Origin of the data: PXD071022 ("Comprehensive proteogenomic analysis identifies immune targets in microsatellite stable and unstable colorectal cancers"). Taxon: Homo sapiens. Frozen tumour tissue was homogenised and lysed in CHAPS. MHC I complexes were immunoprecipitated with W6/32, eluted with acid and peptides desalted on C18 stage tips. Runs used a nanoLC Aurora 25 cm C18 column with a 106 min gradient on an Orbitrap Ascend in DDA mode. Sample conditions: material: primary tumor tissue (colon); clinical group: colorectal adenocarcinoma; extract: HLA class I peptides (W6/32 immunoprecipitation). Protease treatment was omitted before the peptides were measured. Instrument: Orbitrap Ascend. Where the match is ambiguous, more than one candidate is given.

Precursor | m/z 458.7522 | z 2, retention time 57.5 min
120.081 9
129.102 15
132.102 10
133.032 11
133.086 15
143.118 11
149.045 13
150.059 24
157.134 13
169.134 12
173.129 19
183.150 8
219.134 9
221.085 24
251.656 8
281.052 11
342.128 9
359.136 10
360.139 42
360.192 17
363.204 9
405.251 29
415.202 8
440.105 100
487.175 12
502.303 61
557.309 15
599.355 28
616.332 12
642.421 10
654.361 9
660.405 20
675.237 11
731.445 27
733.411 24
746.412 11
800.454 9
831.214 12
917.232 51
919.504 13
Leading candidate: IPPPPPPAM (55%); LPPPPPPAM (40%)
The I/L forms fit the peaks equally well.
Fragment matches for the first candidate: y1 150.059, a2 183.150, PPPA internal 363.204, b4 405.251, y4 415.202, b5 502.303, PPPPPA internal 557.309, b6 599.355